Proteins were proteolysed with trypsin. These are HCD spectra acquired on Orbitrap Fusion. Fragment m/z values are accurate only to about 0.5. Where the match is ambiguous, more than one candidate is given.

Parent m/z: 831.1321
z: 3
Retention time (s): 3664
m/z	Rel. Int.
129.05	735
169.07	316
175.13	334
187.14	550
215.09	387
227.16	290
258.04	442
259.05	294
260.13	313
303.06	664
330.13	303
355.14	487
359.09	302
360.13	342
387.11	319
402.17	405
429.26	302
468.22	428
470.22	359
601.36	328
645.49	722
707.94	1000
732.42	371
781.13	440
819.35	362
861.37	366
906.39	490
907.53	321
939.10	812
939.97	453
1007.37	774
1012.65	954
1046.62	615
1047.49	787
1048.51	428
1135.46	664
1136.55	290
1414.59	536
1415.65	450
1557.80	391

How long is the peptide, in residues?
Length: 25 residues.

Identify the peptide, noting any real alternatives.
{"LPEQPLAGKPVLIQTSSMGAIGGAR": "99%"}

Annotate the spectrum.
175.13: y1, 303.06: y3, 360.13: y4, 468.22: b4, 601.36: y7, 732.42: y8, 819.35: y9, 906.39: y10, 1007.37: y11, 1012.65: y21^2, 1135.46: y12, 1136.55: y12+i, 1557.80: y16